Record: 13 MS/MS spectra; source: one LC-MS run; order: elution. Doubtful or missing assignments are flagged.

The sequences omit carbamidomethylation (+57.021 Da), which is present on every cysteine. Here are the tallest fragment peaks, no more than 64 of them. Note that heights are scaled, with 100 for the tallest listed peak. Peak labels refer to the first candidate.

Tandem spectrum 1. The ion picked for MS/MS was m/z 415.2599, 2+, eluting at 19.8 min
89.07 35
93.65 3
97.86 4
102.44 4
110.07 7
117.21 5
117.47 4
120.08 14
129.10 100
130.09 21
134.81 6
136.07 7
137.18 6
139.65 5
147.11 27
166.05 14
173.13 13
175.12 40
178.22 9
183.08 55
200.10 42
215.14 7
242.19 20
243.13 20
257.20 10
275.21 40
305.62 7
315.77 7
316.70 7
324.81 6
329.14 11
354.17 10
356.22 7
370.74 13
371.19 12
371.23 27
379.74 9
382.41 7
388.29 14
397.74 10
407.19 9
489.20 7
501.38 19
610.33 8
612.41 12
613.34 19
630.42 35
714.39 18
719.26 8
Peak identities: 147.11 y1 +K, 275.21 y2 +K, 388.29 y3 +I, 501.38 y4 +L, 630.42 y5 +E, 379.74 y6^2 +Q, 200.10 b2 +AQ, 329.14 b3 +E, 129.10 y1-H2O, 130.09 y1-NH3, 257.20 y2-H2O, 612.41 y5-H2O, 370.74 y6-H2O^2, 371.23 y6-NH3^2, 183.08 b2-NH3, 215.14 internal-EL-CO, 242.19 internal-IK, 243.13 internal-EL, 356.22 internal-ELI, 371.19 internal-QEL
Best candidate: AQELIKK
How sure: moderate, 65%
Close rivals: AQEIIKK [very weak, 35%]
Leucine and isoleucine cannot be told apart here.

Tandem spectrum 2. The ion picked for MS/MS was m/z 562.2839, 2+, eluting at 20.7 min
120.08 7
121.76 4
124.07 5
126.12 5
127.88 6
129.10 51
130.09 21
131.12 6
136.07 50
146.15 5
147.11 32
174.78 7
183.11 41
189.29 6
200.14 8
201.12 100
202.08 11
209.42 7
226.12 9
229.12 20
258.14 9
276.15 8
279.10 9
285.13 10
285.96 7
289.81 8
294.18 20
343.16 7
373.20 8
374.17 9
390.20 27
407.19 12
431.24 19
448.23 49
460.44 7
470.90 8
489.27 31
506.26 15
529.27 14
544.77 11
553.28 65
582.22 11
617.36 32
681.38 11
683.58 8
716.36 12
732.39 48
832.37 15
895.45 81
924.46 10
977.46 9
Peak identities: 147.11 y1 +K, 276.15 y2 +E, 390.20 y3 +N, 489.27 y4 +V, 617.36 y5 +K, 732.39 y6 +D, 895.45 y7 +Y, 448.23 y7^2, 229.12 b2 +EV, 977.46 b8, 129.10 y1-H2O, 130.09 y1-NH3, 258.14 y2-H2O, 374.17 b3-H2O, 716.36 b6-H2O, 201.12 a2, 553.28 precursor-H2O^2, 279.10 internal-YD, 343.16 internal-VNE, 407.19 internal-YDK, 506.26 internal-VYDK, 136.07 Y immonium
Best candidate: EVYDKVNEK
How sure: very strong, 99%

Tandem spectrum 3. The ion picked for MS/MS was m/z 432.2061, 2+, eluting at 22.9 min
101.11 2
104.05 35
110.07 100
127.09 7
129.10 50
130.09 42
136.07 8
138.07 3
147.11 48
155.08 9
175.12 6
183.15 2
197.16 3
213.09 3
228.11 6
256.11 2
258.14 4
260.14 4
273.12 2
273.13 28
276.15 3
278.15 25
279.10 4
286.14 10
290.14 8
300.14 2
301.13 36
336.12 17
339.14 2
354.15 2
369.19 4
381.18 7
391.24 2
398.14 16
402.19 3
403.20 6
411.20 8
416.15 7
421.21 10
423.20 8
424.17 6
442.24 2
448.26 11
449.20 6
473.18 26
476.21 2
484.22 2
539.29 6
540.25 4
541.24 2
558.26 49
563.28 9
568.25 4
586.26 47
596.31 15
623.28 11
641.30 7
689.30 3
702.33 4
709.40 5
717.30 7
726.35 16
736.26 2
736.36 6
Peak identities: 147.11 y1 +K, 278.15 y2 +M, 391.24 y3 +L, 448.26 y4 +G, 563.28 y5 +D, 726.35 y6 +Y, 301.13 b2 +HY, 416.15 b3 +D, 473.18 b4 +G, 586.26 b5 +L, 717.30 b6 +M, 129.10 y1-H2O, 130.09 y1-NH3, 260.14 y2-H2O, 398.14 b3-H2O, 568.25 b5-H2O, 273.13 a2, 558.26 a5, 689.30 a6, 423.20 precursor-H2O^2, 279.10 internal-YD, 286.14 internal-DGL, 336.12 internal-YDG, 449.20 internal-YDGL, 101.11 K immonium, 104.05 M immonium, 110.07 H immonium, 136.07 Y immonium
Best candidate: HYDGLMK
How sure: very strong, 99%

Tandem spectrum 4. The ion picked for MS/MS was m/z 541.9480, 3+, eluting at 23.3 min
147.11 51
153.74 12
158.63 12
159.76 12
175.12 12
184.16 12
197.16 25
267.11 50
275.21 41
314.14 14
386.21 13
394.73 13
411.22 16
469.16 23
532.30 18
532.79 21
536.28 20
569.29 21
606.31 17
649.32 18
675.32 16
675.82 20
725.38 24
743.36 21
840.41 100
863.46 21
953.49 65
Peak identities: 147.11 y1 +K, 275.21 y2 +K, 606.31 y5 +ESD, 743.36 y6 +H, 267.11 b2 +HE, 675.32 b12^2, 649.32 b6-H2O, 863.46 b8-H2O, 536.28 precursor-NH3^3, 469.16 internal-HESD, 675.82 b12^2 13C
Best candidate: HELSLSTIHESDKK
How sure: strong, 90%

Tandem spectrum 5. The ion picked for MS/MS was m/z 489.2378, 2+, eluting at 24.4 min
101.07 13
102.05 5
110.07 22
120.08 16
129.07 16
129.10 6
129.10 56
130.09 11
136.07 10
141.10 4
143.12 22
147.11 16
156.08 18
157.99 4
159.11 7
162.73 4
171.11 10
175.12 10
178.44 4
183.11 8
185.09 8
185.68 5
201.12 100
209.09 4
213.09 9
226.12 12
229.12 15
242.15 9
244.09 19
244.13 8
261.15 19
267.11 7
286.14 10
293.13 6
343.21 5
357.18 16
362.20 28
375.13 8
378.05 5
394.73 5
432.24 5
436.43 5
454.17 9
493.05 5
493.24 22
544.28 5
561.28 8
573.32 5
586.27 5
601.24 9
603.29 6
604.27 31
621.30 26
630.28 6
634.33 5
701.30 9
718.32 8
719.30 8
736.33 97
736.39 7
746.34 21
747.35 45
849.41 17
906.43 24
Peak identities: 147.11 y1 +K, 261.15 y2 +N, 362.20 y3 +T, 493.24 y4 +M, 621.30 y5 +Q, 736.33 y6 +D, 849.41 y7 +L, 906.43 y8 +G, 129.07 b2 +AG, 242.15 b3 +L, 357.18 b4 +D, 129.10 y1-H2O, 130.09 y1-NH3, 244.13 y2-NH3, 603.29 y5-H2O, 604.27 y5-NH3, 718.32 y6-H2O, 719.30 y6-NH3, 101.07 a2, 286.14 internal-GLD, 375.13 internal-DQM
Best candidate: AGLDQMTNK
How sure: very strong, 99%

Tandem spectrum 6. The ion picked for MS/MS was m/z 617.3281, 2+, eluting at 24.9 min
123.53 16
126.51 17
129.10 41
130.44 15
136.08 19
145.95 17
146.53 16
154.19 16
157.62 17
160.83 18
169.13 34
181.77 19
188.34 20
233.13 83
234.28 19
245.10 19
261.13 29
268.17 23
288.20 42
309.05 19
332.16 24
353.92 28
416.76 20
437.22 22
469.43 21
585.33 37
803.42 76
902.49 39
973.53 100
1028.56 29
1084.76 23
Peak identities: 288.20 y2 +IR, 803.42 y6, 902.49 y7 +V, 973.53 y8 +A, 261.13 b2 +M(ox)I, 332.16 b3 +A, 268.17 b3-CH4SO, 233.13 a2, 585.33 precursor-CH4SO^2
Best candidate: M(ox)IAVEEKEIR
How sure: strong, 90%

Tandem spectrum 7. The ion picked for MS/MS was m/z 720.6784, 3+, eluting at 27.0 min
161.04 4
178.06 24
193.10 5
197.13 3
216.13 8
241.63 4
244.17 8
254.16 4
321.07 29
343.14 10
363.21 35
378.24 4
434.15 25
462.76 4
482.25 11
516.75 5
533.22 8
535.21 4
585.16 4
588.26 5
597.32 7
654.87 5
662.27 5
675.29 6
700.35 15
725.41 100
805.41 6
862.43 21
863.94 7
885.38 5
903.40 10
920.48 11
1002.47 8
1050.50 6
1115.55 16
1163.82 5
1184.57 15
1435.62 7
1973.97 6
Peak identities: 244.17 y2 +PK, 725.41 y6, 363.21 y6^2, 1184.57 y11, 700.35 y13^2 +SK, 863.94 y16^2 +VEV, 920.48 y17^2 +L, 321.07 b2 +CC, 434.15 b3 +L, 533.22 b4 +V, 662.27 b5 +E, 1435.62 b13, 805.41 y15-H2O^2, 216.13 internal-SK, 254.16 internal-PR, 482.25 internal-PRPM
Best candidate: CCLVEVSKGSEADPRPMPK
How sure: strong, 90%

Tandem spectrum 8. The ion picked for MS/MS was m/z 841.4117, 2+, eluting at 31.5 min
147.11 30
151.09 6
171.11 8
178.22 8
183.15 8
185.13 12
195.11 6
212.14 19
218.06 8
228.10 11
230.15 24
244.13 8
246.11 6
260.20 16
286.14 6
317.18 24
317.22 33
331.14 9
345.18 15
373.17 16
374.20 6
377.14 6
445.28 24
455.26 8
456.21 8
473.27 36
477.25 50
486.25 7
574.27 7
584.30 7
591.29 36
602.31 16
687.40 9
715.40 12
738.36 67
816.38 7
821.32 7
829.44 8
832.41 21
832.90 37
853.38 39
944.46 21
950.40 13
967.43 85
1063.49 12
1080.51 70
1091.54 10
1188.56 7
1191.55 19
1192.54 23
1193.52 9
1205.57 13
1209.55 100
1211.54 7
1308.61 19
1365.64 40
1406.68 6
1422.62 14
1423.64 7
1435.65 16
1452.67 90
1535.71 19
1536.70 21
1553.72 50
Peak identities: 147.11 y1 +K, 260.20 y2 +L, 317.22 y3 +G, 477.25 y4 +C, 591.29 y5 +N, 738.36 y6 +F, 853.38 y7 +D, 967.43 y8 +N, 1080.51 y9 +L, 1209.55 y10 +E, 1308.61 y11 +V, 1365.64 y12 +G, 1452.67 y13 +S, 1553.72 y14 +T, 230.15 b2 +KT, 317.18 b3 +S, 374.20 b4 +G, 473.27 b5 +V, 602.31 b6 +E, 715.40 b7 +L, 829.44 b8 +N, 944.46 b9 +D, 1091.54 b10 +F, 1205.57 b11 +N, 1422.62 b13 +CG, 1535.71 b14 +L, 574.27 y5-NH3, 950.40 y8-NH3, 1063.49 y9-NH3, 1191.55 y10-H2O, 1192.54 y10-NH3, 1435.65 y13-NH3, 1536.70 y14-NH3, 212.14 b2-H2O, 455.26 b5-H2O, 584.30 b6-H2O, 1188.56 b11-NH3, 445.28 a5, 687.40 a7, 832.41 precursor-H2O^2, 832.90 precursor-NH3^2, 171.11 internal-GL, 218.06 internal-CG, 228.10 internal-TSG-H2O, 244.13 internal-SGV, 246.11 internal-TSG, 286.14 internal-GVE, 331.14 internal-CGL, 345.18 internal-TSGV, 373.17 internal-SGVE, 377.14 internal-NDF
Best candidate: KTSGVELNDFNCGLK
How sure: very strong, 99%

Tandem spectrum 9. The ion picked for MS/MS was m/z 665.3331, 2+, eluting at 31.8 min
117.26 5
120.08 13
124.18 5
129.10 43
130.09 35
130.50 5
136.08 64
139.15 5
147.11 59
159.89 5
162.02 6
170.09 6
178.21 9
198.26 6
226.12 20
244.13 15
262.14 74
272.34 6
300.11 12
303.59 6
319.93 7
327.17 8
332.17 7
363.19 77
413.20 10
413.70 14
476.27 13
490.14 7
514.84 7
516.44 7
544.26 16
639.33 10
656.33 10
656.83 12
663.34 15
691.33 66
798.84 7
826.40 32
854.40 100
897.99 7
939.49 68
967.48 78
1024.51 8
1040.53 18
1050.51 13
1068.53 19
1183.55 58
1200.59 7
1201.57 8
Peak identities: 147.11 y1 +K, 262.14 y2 +D, 363.19 y3 +T, 476.27 y4 +I, 639.33 y5 +Y, 544.26 b4, 691.33 b5 +F, 854.40 b6 +Y, 967.48 b7 +I, 1068.53 b8 +T, 1183.55 b9 +D, 129.10 y1-H2O, 130.09 y1-NH3, 244.13 y2-H2O, 300.11 b2-NH3, 1050.51 b8-H2O, 663.34 a5, 826.40 a6, 939.49 a7, 1040.53 a8, 656.33 precursor-H2O^2, 120.08 F immonium, 136.08 Y immonium, 656.83 precursor-H2O^2 13C
Best candidate: CRLNFYITDK
How sure: very strong, 99%

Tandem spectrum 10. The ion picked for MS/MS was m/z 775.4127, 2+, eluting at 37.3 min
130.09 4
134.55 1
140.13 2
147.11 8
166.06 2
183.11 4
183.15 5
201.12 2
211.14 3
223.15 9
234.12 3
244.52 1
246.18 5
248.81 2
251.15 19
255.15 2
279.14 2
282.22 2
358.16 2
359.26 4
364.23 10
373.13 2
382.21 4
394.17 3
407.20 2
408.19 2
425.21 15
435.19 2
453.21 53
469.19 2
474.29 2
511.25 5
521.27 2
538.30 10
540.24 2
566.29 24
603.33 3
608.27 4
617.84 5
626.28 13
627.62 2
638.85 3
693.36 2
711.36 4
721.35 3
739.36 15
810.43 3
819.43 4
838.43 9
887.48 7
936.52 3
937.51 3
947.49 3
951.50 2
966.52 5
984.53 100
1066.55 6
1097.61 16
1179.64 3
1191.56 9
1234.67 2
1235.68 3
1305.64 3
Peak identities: 147.11 y1 +K, 246.18 y2 +V, 359.26 y3 +L, 474.29 y4 +D, 603.33 y5 +E, 887.48 y8 +GVQ, 984.53 y9 +P, 1097.61 y10 +L, 1234.67 y11 +H, 617.84 y11^2, 453.21 b4, 566.29 b5 +L, 819.43 b8 +PGV, 947.49 b9 +Q, 1191.56 b11 +ED, 130.09 y1-NH3, 966.52 y9-H2O, 435.19 b4-H2O, 693.36 b13-H2O^2, 425.21 a4, 538.30 a5, 183.15 internal-LP-CO, 211.14 internal-LP, 223.15 internal-IH-CO, 251.15 internal-IH, 358.16 internal-EDL, 364.23 internal-IHL, 373.13 internal-QED, 382.21 internal-PGVQ, 511.25 internal-PGVQE, 626.28 internal-PGVQED, 1235.68 y11 13C
Best candidate: SDIHLPGVQEDLVK
How sure: very strong, 98%

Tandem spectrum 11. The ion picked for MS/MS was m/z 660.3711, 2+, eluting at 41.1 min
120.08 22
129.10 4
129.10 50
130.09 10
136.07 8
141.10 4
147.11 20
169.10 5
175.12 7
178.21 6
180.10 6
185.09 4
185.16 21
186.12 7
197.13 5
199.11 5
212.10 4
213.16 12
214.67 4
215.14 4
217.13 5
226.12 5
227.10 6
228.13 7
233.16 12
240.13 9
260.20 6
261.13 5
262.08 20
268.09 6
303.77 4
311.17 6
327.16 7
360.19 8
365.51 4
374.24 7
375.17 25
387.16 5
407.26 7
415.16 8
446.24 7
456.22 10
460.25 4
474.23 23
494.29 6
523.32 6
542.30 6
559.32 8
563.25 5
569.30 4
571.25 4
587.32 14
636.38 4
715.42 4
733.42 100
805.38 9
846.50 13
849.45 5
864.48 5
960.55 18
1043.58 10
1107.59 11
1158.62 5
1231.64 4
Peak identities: 147.11 y1 +K, 260.20 y2 +I, 407.26 y3 +F, 494.29 y4 +S, 636.38 y6 +AA, 733.42 y7 +P, 846.50 y8 +L, 960.55 y9 +N, 1107.59 y10 +M(ox), 213.16 b2 +VL, 360.19 b3 +M(ox), 474.23 b4 +N, 587.32 b5 +L, 129.10 y1-H2O, 130.09 y1-NH3, 715.42 y7-H2O, 1043.58 y10-CH4SO, 456.22 b4-H2O, 523.32 b5-CH4SO, 569.30 b5-H2O, 185.16 a2, 446.24 a4, 559.32 a5, 141.10 internal-PA-CO, 169.10 internal-PA, 228.13 internal-NL, 240.13 internal-PAA, 261.13 internal-LM(ox), 262.08 internal-M(ox)N, 327.16 internal-PAAS, 375.17 internal-LM(ox)N, 120.08 F immonium
Best candidate: VLM(ox)NLPAASFIK
How sure: very strong, 99%

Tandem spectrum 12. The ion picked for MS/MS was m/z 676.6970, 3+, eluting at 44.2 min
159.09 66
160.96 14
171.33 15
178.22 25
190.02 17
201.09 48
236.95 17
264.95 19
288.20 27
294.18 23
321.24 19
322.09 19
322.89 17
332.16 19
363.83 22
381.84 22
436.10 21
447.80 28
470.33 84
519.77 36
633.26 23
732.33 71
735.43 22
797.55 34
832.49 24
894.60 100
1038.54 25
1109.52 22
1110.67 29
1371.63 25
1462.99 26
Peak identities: 470.33 y4, 797.55 y7 +TIL, 894.60 y8 +P, 447.80 y8^2, 1110.67 y10 +SE, 633.26 b5, 732.33 b6 +V, 159.09 W immonium
Best candidate: KM(ox)ENNVWSEPTILPILK
How sure: strong, 90%

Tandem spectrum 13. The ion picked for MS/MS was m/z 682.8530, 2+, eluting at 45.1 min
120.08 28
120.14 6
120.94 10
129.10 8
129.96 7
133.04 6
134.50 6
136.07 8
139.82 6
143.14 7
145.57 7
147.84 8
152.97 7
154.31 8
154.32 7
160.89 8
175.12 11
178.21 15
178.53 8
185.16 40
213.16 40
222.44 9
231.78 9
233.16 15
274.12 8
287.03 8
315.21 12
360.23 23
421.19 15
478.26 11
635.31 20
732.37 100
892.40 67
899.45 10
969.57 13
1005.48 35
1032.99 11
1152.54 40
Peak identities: 175.12 y1 +R, 635.31 y5, 732.37 y6 +P, 892.40 y7 +C, 1005.48 y8 +I, 1152.54 y9 +F, 213.16 b2 +LV, 360.23 b3 +F, 185.16 a2, 274.12 internal-IC, 421.19 internal-FIC, 120.08 F immonium, 133.04 C(cam) immonium
Best candidate: LVFICPPFSER
How sure: very strong, 99%

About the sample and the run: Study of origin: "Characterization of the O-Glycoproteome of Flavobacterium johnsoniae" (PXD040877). The sample was sourced from Flavobacterium johnsoniae UW101. The sample: strain: UW101; extract: SDS-PAGE gel bands, trypsin digest. Protein cleavage by trypsin. MS used: Orbitrap Fusion Lumos.